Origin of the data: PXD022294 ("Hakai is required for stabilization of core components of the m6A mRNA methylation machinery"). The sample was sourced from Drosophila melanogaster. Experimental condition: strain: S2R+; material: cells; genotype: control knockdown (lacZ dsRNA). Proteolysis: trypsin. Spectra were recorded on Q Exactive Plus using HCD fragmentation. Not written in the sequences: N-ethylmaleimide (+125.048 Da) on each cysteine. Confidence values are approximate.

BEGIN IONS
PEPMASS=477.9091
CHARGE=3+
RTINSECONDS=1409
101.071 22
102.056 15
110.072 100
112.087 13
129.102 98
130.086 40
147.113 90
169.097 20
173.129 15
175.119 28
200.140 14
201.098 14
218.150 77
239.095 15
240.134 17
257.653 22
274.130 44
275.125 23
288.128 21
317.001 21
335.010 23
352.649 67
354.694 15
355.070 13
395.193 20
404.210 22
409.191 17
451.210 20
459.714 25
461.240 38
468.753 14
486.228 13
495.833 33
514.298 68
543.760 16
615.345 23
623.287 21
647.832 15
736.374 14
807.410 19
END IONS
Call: HHYHELTPAAQK (high, 95%)
Mass error: -0.0 ppm | Share of listed intensity explained: 58% | Bonds covered: 8 of 11 | Source protein: non-specific serine/threonine protein kinase (Ire1, A8JR46) | Residues: 889-900 | Taxon: Drosophila melanogaster | Neutral mass: 1430.705 Da | Stretches of unproven order: Y3-H4, P8-A9, A10-Q11
Interpreted peaks: 147.11 y1 +K; 514.30 y5; 257.65 y5++; 615.35 y6 +T; 647.83 y11++; 275.13 b2 +HH; 288.13 b4++ +YH; 352.65 b5++ +E; 409.19 b6++ +L; 459.71 b7++ +T; 543.76 b9++ +PA; 129.10 y1-H2O; 130.09 y1-NH3; 169.10 internal-PA; 240.13 internal-PAA; 101.07 Q immonium; 102.06 E immonium; 110.07 H immonium